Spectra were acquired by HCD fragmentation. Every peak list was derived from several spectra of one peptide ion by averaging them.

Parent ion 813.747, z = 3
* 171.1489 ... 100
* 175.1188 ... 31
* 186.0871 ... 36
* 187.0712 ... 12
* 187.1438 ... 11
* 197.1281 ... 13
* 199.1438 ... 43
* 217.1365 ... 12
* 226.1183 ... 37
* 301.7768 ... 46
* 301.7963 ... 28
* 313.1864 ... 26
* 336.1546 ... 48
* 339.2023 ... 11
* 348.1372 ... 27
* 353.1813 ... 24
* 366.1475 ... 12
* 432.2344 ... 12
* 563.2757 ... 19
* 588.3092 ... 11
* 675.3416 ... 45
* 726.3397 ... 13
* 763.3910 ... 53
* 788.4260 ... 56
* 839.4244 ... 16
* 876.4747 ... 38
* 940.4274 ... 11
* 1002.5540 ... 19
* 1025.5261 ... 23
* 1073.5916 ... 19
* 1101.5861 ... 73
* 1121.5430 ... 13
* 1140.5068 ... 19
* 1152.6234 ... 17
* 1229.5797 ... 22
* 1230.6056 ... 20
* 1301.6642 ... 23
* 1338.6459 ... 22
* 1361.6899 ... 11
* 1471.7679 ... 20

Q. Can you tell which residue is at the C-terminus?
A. Arginine (R)

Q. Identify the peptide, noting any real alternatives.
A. VVNASMQTHGIAEPQLSLMAWR (99%)

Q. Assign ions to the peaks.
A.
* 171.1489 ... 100 a2
* 175.1188 ... 31 y1
* 186.0871 ... 36 internal-NA
* 187.0712 ... 12 ?
* 187.1438 ... 11 ?
* 197.1281 ... 13 ?
* 199.1438 ... 43 b2
* 217.1365 ... 12 ?
* 226.1183 ... 37 internal-PQ
* 301.7768 ... 46 ?
* 301.7963 ... 28 ?
* 313.1864 ... 26 b3
* 336.1546 ... 48 ?
* 339.2023 ... 11 internal-PQL
* 348.1372 ... 27 ?
* 353.1813 ... 24 ?
* 366.1475 ... 12 ?
* 432.2344 ... 12 y3
* 563.2757 ... 19 y4
* 588.3092 ... 11 ?
* 675.3416 ... 45 ?
* 726.3397 ... 13 ?
* 763.3910 ... 53 y6
* 788.4260 ... 56 ?
* 839.4244 ... 16 ?
* 876.4747 ... 38 y7
* 940.4274 ... 11 ?
* 1002.5540 ... 19 ?
* 1025.5261 ... 23 ?
* 1073.5916 ... 19 ?
* 1101.5861 ... 73 y9
* 1121.5430 ... 13 b11-NH3
* 1140.5068 ... 19 ?
* 1152.6234 ... 17 ?
* 1229.5797 ... 22 ?
* 1230.6056 ... 20 ?
* 1301.6642 ... 23 y11
* 1338.6459 ... 22 b13
* 1361.6899 ... 11 ?
* 1471.7679 ... 20 y13

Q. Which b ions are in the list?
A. b2, b3 and b13.

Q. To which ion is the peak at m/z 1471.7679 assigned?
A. The peak at m/z 1471.7679 is the ion y13, which here means the last 13 residues (GIAEPQLSLMAWR), charge 1+.